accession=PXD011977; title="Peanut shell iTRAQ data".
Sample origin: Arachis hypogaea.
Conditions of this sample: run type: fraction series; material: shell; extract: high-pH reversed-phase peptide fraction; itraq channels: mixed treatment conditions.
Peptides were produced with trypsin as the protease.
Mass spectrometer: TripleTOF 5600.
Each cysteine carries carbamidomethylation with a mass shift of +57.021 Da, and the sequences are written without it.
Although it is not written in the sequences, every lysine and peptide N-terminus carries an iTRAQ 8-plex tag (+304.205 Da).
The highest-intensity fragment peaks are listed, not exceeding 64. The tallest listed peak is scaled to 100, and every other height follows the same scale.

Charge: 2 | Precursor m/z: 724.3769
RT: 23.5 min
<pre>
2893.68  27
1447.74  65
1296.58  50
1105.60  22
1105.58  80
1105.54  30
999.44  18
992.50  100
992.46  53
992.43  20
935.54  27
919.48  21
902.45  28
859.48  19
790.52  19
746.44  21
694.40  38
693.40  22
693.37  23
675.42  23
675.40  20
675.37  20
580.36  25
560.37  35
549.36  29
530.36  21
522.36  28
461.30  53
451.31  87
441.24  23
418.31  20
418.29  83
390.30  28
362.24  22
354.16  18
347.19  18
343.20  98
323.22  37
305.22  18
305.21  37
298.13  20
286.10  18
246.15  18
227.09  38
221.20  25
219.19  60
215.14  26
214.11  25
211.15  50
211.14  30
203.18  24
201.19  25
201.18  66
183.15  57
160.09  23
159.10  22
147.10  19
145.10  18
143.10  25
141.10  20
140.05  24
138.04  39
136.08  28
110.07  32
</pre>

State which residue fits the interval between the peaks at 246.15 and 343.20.
The match is proline (P): gap 97.05, residue mass 97.05.

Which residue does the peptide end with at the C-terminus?
Asparagine [N].

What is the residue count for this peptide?
A total of 11 residues.

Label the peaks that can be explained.
246.15 y_2, 343.20 y_3, 362.24 b_1, 461.30 b_2, 560.37 b_3, 675.40 b_4, 992.50 b_7, 1105.58 b_8

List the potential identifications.
1) GVVDSDDLPLN [99%]

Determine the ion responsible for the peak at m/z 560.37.
For m/z 560.37, the assignment is b_3: the first 3 residues (GVV), charge 1+.

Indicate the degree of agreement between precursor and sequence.
The error is -8.0 ppm, given a calculated m/z of 724.3827.